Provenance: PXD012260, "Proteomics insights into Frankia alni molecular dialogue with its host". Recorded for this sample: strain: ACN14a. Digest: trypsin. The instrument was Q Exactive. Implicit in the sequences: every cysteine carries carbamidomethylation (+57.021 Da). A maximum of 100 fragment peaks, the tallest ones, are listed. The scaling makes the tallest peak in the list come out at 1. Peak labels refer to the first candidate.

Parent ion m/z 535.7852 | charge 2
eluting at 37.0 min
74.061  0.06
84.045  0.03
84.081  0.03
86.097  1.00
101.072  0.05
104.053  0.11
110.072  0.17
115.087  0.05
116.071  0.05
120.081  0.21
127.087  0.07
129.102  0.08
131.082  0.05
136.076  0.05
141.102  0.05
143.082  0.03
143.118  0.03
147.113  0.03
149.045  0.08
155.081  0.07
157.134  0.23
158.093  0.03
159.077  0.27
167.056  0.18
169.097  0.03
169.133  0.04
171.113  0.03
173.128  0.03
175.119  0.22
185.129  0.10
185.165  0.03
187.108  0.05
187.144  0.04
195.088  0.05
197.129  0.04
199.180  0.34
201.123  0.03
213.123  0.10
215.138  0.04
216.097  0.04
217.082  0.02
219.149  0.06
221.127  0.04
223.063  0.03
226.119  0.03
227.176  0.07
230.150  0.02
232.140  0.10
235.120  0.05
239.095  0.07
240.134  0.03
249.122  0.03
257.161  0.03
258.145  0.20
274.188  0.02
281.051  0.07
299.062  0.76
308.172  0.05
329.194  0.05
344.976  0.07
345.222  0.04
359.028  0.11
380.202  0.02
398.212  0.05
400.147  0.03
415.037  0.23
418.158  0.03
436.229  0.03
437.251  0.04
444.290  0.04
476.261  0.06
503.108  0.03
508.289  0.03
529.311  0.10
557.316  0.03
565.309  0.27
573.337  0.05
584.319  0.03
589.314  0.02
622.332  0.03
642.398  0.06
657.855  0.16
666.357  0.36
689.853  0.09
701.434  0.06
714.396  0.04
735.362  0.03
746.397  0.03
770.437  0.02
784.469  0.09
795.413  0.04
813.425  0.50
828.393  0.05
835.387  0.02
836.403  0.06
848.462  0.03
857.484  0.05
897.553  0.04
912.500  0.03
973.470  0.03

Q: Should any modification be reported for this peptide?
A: None to report.

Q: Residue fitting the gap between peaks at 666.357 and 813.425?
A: With a residue mass of 147.068, phenylalanine (F) matches the gap of 147.068.

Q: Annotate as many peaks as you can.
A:
y1 +R: 175.119
y2 +V: 274.188
y3 +Y: 437.251
y4 +A: 508.289
y5 +G: 565.309
y6 +T: 666.357
y7 +F: 813.425
y8 +V: 912.500
b2 +TG: 159.077
b3 +V: 258.145
y1-NH3: 158.093
y2-NH3: 257.161
y7-H2O: 795.413
y7-H2O++: 398.212
y9-H2O++: 476.261
b3-H2O: 240.134
a1: 74.061
a2: 131.082
a3: 230.150
Imm-F: 120.081
Imm-Y: 136.076

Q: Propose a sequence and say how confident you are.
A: TGVFTGAYVR
P(correct): 99%
Likely co-fragmented peptide: LTSQISLPGR (2+, m/z 536.31): b2 215.138, y2 232.140, y3 329.194, y5 529.311, y6 642.398, y8 857.484